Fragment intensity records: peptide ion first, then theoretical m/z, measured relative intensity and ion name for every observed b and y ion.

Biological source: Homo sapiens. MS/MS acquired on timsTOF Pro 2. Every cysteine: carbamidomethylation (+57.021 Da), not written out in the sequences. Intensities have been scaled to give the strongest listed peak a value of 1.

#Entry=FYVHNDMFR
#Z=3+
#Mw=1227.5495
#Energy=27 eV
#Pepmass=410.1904
#1 (322.187, 0.11) y2
#2 (410.182, 1.00) y6^2
#3 (453.228, 0.46) y3
#4 (568.255, 0.24) y4
#5 (682.298, 1.00) y5
#6 (819.357, 0.28) y6
#7 (918.425, 0.42) y7

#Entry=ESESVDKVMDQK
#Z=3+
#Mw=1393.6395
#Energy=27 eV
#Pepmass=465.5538
#1 (275.171, 0.35) y2
#2 (390.198, 0.84) y3
#3 (432.218, 0.50) y7^2
#4 (481.752, 1.00) y8^2
#5 (521.239, 0.57) y4
#6 (532.225, 0.75) b5
#7 (620.307, 0.53) y5
#8 (748.402, 0.64) y6
#9 (775.347, 0.32) b7
#10 (863.429, 0.30) y7

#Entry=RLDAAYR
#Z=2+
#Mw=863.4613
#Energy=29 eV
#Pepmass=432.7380
#1 (338.182, 0.30) y2
#2 (385.219, 0.35) b3
#3 (409.219, 0.17) y3
#4 (456.257, 0.38) b4
#5 (480.257, 0.49) y4
#6 (527.294, 1.00) b5
#7 (595.283, 0.27) y5
#8 (690.357, 0.38) b6
#9 (708.367, 0.76) y6

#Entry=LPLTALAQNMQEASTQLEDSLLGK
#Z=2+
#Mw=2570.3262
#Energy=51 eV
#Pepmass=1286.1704
#1 (517.334, 0.24) y5
#2 (609.397, 1.00) b6
#3 (680.434, 0.62) b7
#4 (808.493, 0.51) b8
#5 (922.536, 0.27) b9
#6 (1181.635, 0.82) b11
#7 (1190.626, 0.87) y11
#8 (1261.663, 0.24) y12
#9 (1310.677, 0.49) b12

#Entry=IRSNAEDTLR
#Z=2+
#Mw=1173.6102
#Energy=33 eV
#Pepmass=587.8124
#1 (175.119, 0.68) y1
#2 (270.192, 0.46) b2
#3 (389.251, 0.12) y3
#4 (471.267, 0.29) b4
#5 (504.278, 0.11) y4
#6 (542.305, 0.18) b5
#7 (633.320, 0.81) y5
#8 (671.347, 0.43) b6
#9 (704.357, 0.28) y6
#10 (786.374, 1.00) b7
#11 (818.400, 0.09) y7
#12 (887.422, 0.49) b8
#13 (905.432, 0.46) y8
#14 (1000.506, 0.33) b9

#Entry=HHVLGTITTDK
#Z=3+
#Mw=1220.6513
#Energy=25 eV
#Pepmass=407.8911
#1 (275.125, 0.89) b2
#2 (363.187, 0.68) y3
#3 (374.194, 0.88) b3
#4 (464.235, 1.00) y4
#5 (487.278, 0.74) b4
#6 (544.299, 0.69) b5
#7 (577.319, 0.40) y5
#8 (645.347, 0.86) b6
#9 (678.367, 0.34) y6
#10 (735.388, 0.63) y7
#11 (758.431, 0.62) b7

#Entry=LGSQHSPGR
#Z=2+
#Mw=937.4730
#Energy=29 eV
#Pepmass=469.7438
#1 (329.193, 0.75) y3
#2 (416.225, 0.63) y4
#3 (523.262, 0.46) b5
#4 (553.284, 1.00) y5
#5 (681.343, 0.28) y6
#6 (764.369, 0.39) b8
#7 (768.375, 0.71) y7
#8 (825.396, 0.67) y8

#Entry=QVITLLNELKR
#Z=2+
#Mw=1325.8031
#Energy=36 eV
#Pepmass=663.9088
#1 (228.134, 0.57) b2
#2 (303.214, 1.00) y2
#3 (341.218, 0.54) b3
#4 (545.341, 0.51) y4
#5 (659.383, 0.55) y5
#6 (772.468, 0.80) y6
#7 (885.552, 0.26) y7
#8 (986.599, 0.11) y8
#9 (1099.683, 0.40) y9

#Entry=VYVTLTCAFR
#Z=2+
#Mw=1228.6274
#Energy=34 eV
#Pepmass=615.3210
#1 (263.139, 0.57) b2
#2 (322.187, 0.45) y2
#3 (393.224, 0.18) y3
#4 (553.255, 1.00) y4
#5 (654.303, 0.93) y5
#6 (767.387, 0.96) y6
#7 (868.435, 0.62) y7
#8 (967.503, 0.70) y8
#9 (1130.566, 0.41) y9

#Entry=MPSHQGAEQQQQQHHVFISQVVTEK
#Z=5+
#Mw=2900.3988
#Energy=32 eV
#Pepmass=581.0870
#1 (355.158, 0.51) b7^2
#2 (377.203, 0.11) y3
#3 (453.191, 0.46) b4
#4 (476.271, 0.79) y4
#5 (483.709, 0.52) b9^2
#6 (575.329, 0.24) y10^2
#7 (575.340, 0.48) y5
#8 (581.250, 0.68) b5
#9 (638.271, 0.46) b6
#10 (675.796, 0.46) b12^2
#11 (776.418, 0.26) y13^2
#12 (790.430, 0.50) y7
#13 (808.355, 0.78) b14^2
#14 (903.515, 0.11) y8
#15 (926.419, 0.54) b16^2
#16 (999.953, 0.12) b17^2
#17 (1222.527, 1.00) b11

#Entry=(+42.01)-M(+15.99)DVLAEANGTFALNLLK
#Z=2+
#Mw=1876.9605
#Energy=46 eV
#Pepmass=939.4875
#1 (190.053, 0.09) b1
#2 (260.197, 0.08) y2
#3 (305.080, 0.68) b2
#4 (373.281, 0.08) y3
#5 (404.149, 1.00) b3
#6 (487.324, 0.28) y4
#7 (517.233, 0.56) b4
#8 (588.270, 0.38) b5
#9 (600.408, 0.31) y5
#10 (671.445, 0.17) y6
#11 (717.312, 0.07) b6
#12 (788.349, 0.14) b7
#13 (818.513, 0.17) y7
#14 (919.561, 0.21) y8
#15 (959.414, 0.13) b9
#16 (976.583, 0.13) y9
#17 (1090.625, 0.11) y10
#18 (1161.663, 0.18) y11
#19 (1207.530, 0.07) b11
#20 (1290.705, 0.12) y12
#21 (1361.742, 0.18) y13
#22 (1474.826, 0.03) y14
#23 (1688.922, 0.08) y16

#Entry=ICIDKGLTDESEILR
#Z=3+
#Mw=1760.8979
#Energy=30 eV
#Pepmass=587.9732
#1 (274.122, 0.47) b2
#2 (288.203, 0.24) y2
#3 (344.178, 1.00) b6^2
#4 (401.287, 0.27) y3
#5 (530.330, 0.72) y4
#6 (573.279, 0.31) b10^2
#7 (617.362, 0.95) y5
#8 (630.328, 0.44) b5
#9 (630.843, 0.34) y11^2
#10 (688.357, 0.58) y12^2
#11 (744.899, 0.68) y13^2
#12 (746.404, 0.33) y6
#13 (824.914, 0.46) y14^2
#14 (861.431, 0.41) y7
#15 (962.479, 0.21) y8
#16 (1132.584, 0.10) y10
#17 (1260.679, 0.10) y11

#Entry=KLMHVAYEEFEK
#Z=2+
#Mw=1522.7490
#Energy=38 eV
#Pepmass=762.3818
#1 (276.155, 0.77) y2
#2 (423.224, 0.87) y3
#3 (510.286, 0.88) b4
#4 (552.266, 0.55) y4
#5 (609.354, 0.61) b5
#6 (680.391, 1.00) b6
#7 (681.309, 0.71) y5
#8 (844.372, 0.30) y6
#9 (915.409, 0.97) y7
#10 (972.497, 0.65) b8
#11 (1014.478, 0.70) y8
#12 (1101.540, 0.65) b9
#13 (1151.537, 0.38) y9
#14 (1248.608, 0.60) b10
#15 (1282.577, 0.31) y10
#16 (1377.651, 0.78) b11
#17 (1395.661, 0.35) y11